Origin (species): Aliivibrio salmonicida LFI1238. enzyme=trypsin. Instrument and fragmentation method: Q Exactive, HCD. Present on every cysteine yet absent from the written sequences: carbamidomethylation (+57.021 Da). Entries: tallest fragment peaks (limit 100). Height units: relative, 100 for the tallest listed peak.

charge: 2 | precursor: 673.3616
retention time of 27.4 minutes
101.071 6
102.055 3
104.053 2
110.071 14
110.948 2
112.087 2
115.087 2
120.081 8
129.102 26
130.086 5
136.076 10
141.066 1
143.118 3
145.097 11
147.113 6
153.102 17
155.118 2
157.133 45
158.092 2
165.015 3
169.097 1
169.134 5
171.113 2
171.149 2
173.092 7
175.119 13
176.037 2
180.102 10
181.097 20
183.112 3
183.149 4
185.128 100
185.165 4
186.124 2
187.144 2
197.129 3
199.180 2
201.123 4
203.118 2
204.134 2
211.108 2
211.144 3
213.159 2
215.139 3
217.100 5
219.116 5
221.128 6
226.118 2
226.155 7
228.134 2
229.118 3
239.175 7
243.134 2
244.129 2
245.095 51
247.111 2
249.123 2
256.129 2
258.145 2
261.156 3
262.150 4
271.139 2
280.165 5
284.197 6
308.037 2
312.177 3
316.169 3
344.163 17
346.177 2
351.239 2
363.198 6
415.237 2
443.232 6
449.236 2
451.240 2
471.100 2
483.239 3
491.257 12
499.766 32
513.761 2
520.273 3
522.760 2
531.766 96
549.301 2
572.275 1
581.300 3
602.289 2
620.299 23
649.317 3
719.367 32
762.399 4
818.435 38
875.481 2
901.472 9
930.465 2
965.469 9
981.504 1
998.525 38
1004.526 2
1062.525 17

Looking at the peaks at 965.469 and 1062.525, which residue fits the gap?
Measured gap 97.056 versus residue mass 97.053: a match to proline (P).

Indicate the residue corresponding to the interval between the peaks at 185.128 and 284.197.
The peaks are 99.069 apart, matching valine (V) with residue mass 99.068.

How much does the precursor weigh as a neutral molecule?
Neutral mass = 2 × (m/z − 1.00728) = 1344.709 Da.

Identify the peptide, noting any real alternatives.
ALVPM[+15.9949]VVEQTSR
ID confidence: 0.99

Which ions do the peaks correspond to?
101.071 imm(Q), 102.055 imm(E), 104.053 imm(M), 112.087 imm(R-NH3), 157.133 a2+, 158.092 y1-NH3+, 169.134 internal-VP-CO, 175.119 y1+, 185.128 b2+, 185.165 internal-LV-CO, 197.129 internal-VP, 201.123 internal-VE-CO, 211.108 internal-VE-H2O, 213.159 internal-LV, 217.100 internal-PM[+15.9949]-CO, 219.116 internal-M[+15.9949]V-CO, 229.118 internal-VE, 245.095 internal-PM[+15.9949], 247.111 internal-M[+15.9949]V, 262.150 y2+, 284.197 b3+, 344.163 internal-VPM[+15.9949], 346.177 internal-M[+15.9949]VV, 363.198 y3+, 443.232 internal-VPM[+15.9949]V, 451.240 y8-CH4SO++, 483.239 y8++, 491.257 y4+, 499.766 y9-CH4SO++, 522.760 y9-H2O++, 531.766 y9++, 549.301 y10-CH4SO++, 572.275 internal-PM[+15.9949]VVE, 581.300 y10++, 602.289 y5-H2O+, 620.299 y5+, 719.367 y6+, 818.435 y7+, 901.472 y8-CH4SO+, 965.469 y8+, 998.525 y9-CH4SO+, 1062.525 y9+